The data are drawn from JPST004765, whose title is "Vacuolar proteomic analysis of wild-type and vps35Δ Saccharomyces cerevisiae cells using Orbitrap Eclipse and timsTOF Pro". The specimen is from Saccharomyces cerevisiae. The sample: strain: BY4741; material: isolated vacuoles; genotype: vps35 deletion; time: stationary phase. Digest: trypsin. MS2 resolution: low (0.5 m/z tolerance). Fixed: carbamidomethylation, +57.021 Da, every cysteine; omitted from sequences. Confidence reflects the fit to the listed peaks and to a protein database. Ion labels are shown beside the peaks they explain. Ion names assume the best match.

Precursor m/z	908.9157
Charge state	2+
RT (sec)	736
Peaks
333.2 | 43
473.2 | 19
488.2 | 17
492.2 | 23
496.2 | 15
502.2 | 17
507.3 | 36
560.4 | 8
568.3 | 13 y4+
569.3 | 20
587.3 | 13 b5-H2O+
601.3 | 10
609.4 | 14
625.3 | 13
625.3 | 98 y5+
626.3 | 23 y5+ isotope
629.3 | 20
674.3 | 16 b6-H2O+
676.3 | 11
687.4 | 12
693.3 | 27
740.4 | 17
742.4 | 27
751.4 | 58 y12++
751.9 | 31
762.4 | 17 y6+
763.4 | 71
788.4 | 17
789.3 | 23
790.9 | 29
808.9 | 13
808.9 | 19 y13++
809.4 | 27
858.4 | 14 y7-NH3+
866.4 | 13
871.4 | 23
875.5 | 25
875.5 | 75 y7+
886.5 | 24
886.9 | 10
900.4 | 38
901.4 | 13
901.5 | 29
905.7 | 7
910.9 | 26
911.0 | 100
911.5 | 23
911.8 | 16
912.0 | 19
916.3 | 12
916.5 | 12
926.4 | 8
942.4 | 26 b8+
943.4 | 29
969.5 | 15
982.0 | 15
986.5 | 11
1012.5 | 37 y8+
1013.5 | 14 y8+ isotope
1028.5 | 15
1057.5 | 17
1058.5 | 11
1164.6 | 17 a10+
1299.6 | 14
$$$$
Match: SLDECSLHLHGYTER (prob. 99%)
Modifications: only the fixed ones | Elemental formula: C76H117N23O27S | Error: -2.3 ppm | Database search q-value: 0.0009 | Species: Saccharomyces cerevisiae | Neutral mass: 1815.817 Da